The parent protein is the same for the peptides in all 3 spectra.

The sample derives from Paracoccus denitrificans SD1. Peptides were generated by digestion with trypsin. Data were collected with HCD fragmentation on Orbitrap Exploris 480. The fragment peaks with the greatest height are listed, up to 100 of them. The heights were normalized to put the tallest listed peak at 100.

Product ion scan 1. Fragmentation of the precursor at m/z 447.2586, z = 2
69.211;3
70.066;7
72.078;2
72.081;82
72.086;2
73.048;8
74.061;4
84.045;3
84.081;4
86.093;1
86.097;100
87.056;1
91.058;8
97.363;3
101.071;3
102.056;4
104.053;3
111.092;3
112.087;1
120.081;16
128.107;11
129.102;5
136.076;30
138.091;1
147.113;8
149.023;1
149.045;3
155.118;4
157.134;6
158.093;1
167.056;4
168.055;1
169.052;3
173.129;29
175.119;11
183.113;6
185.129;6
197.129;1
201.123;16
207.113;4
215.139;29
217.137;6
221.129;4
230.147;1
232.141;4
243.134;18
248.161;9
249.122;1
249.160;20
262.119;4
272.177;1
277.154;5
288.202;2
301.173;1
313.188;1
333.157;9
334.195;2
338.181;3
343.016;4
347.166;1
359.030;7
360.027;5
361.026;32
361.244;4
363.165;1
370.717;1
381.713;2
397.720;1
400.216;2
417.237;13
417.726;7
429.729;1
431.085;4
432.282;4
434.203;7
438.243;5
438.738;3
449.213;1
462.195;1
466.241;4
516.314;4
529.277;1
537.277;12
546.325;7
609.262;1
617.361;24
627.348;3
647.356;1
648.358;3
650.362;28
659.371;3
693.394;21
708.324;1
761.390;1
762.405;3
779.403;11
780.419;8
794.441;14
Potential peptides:
#1 VTFNAITK - 99%
Matched peaks:
72.081  V immonium
74.061  T immonium
84.081  K-17 immonium
86.097  L/I immonium
87.056  N immonium
120.081  F immonium
129.102  y1-18
147.113  y1
157.134  internal AI-28
173.129  a2
183.113  b2-18
185.129  internal AI
197.129  internal IT-18
201.123  b2
215.139  internal IT
221.129  internal TF-28
230.147  y2-18
248.161  y2
249.122  internal TF
262.119  internal FN
333.157  internal FNA
361.244  y3
363.165  internal TFN
397.720  y7^2
400.216  internal NAIT
432.282  y4
434.203  internal TFNA
546.325  y5
693.394  y6
794.441  y7
Apparently also in the isolation window: LELAQYR (2+), giving y1 175.119, b2 243.134, y2 338.181, y3 466.241, y4 537.277, y5 650.362, y6 779.403

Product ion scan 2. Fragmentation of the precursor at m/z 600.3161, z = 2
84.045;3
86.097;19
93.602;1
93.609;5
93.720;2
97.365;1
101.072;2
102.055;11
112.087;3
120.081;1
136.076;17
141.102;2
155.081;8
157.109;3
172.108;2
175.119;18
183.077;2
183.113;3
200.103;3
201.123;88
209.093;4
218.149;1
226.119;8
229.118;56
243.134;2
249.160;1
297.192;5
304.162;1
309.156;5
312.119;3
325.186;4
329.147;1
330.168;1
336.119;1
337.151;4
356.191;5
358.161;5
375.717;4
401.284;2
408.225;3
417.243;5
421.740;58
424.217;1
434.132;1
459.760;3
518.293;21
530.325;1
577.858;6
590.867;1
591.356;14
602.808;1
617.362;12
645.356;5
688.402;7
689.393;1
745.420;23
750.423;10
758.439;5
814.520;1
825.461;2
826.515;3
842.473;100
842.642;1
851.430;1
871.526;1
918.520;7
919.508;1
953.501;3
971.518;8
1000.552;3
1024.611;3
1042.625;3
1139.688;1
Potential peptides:
#1 DLEPGAVTLER - 99%
Matched peaks:
84.045  E-18 immonium
86.097  L/I immonium
102.055  E immonium
112.087  R-17 immonium
155.081  internal PG
157.109  y1-18
175.119  y1
201.123  a2
226.119  internal PGA
229.118  b2
243.134  internal LE
304.162  y2
325.186  internal PGAV
330.168  a3
358.161  b3
417.243  y3
421.740  y8^2
518.293  y4
617.362  y5
688.402  y6
745.420  y7
842.473  y8
953.501  y9-18
971.518  y9
Apparently also in the isolation window: QAELIDAQLAK (2+), giving b2 200.103, y2 218.149, b3 329.147, y6 645.356, y7 758.439, y8 871.526

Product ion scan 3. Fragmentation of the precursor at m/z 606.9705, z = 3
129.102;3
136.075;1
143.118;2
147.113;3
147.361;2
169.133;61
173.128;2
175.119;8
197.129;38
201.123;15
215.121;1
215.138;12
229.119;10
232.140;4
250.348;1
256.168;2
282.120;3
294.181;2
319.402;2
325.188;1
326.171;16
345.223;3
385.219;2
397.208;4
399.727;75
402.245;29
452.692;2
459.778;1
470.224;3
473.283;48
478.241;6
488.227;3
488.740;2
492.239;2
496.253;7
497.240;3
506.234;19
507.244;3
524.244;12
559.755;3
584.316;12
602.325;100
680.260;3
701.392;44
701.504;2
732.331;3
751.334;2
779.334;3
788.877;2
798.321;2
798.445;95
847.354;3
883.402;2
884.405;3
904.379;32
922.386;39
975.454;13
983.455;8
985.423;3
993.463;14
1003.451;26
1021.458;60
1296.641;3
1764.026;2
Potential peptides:
#1 EIGSHPEDGVPVEAGIGR - 99%
Matched peaks:
169.133  internal VP-28
175.119  y1
197.129  internal VP
201.123  internal VE-28
215.138  a2
229.119  internal VE
232.140  y2
282.120  internal GSH
326.171  internal PVE
345.223  y3
385.219  y4-17
397.208  internal PVEA
399.727  y8^2
402.245  y4
452.692  b9-18^2
473.283  y5
496.253  a5
506.234  b5-18
524.244  b5
559.755  b11^2
584.316  y6-18
602.325  y6
701.392  y7
732.331  b7-18
798.445  y8
847.354  b8-18
904.379  b9-18
922.386  b9
993.463  a10
1003.451  b10-18
1021.458  b10

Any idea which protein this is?
DNA topoisomerase 1 (topA, A1AZS7).

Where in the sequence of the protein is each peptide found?
VTFNAITK (109-116), EIGSHPEDGVPVEAGIGR (698-715), DLEPGAVTLER (797-807).

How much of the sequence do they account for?
4%, that is 37 of 851 residues.